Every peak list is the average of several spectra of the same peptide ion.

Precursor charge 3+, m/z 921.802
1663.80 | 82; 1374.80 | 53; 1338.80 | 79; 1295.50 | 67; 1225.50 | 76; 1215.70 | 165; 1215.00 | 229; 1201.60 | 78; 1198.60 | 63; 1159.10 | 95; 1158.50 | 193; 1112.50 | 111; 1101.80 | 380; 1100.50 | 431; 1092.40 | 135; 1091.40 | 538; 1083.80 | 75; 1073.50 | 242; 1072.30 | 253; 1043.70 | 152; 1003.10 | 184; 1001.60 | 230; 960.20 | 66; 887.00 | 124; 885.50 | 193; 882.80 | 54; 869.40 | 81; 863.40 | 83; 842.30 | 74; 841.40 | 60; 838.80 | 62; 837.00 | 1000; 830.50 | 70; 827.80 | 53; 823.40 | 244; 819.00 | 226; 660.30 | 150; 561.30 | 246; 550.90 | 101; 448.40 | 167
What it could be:
- LSIDTFGEEVPWTSTPETLVLLC[Carbamidomethyl]R, probability 0.90
Modified residues: carbamidomethylation on C23; Cleavages seen: 11 of 23
Peak identities: y(14)++ (837.00), b(10) (1091.40), y(9) (1100.50), b(20)++ (1101.80), y(4) (561.30), b(15)-H2O++ (823.40), b(22)++ (1215.00), b(21)++ (1158.50), y(3) (448.40), b(19)-H2O++ or y(18)++ (1043.70), y(5) (660.30), b(10) iso1 (1092.40), y(9)++ (550.90), b(8) (863.40), b(15) (1663.80), y(10) (1201.60), y(21)++ (1225.50), b(23)++ (1295.50), y(14)-H2O++ (827.80), b(12) (1374.80)

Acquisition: The biological material was derived from Schizosaccharomyces pombe. Spectra were acquired by CID fragmentation. Fragment m/z values are accurate only to about 0.5.